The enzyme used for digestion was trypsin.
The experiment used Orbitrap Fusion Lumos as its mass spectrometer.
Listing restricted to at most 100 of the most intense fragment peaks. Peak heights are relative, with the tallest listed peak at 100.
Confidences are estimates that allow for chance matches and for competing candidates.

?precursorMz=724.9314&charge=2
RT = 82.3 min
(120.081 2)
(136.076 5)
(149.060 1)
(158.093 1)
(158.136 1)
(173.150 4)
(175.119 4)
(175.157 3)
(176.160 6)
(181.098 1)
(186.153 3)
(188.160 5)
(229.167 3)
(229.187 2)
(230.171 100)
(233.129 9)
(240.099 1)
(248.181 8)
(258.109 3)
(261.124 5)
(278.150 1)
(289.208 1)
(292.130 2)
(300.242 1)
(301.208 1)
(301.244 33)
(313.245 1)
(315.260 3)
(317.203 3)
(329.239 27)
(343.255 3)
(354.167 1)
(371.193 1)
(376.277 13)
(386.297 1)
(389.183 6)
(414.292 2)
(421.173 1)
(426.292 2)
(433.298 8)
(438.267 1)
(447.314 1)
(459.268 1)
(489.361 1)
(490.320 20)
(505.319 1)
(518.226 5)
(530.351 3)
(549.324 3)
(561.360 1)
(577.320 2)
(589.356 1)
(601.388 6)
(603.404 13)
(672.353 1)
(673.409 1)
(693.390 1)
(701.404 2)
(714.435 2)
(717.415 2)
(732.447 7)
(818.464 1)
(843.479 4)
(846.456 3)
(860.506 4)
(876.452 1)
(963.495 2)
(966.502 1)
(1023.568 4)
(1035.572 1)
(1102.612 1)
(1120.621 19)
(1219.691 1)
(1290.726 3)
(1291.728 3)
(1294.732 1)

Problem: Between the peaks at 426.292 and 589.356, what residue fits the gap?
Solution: The two peaks differ by 163.064; this matches tyrosine (Y), residue mass 163.063.

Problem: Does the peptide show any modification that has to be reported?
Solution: Yes, the peptide is modified: a TMT 6/10/11-plex tag on the N-terminus and a TMT 6/10/11-plex tag on K9.

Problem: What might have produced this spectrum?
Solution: (+229.16)-VPYQELGGK(+229.16)
How sure: 0.99
Other candidates: none in contention

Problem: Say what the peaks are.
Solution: 136.076: imm Y; 230.171: intact tag; 233.129: internal-PY-CO; 240.099: internal-QE-H2O; 258.109: internal-QE; 261.124: internal-PY; 292.130: internal-YQ; 301.244: a1; 329.239: b1; 371.193: internal-QEL; 376.277: y1; 389.183: internal-PYQ; 421.173: internal-YQE; 426.292: b2; 433.298: y2; 490.320: y3; 518.226: internal-PYQE; 561.360: a3; 589.356: b3; 603.404: y4; 714.435: y5-H2O; 717.415: b4; 732.447: y5; 818.464: a5; 843.479: y6-NH3; 846.456: b5; 860.506: y6; 1023.568: y7; 1102.612: y8-H2O; 1120.621: y8

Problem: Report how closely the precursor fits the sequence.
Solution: The calculated m/z equals 724.9293; accordingly, the error equals +2.9 ppm.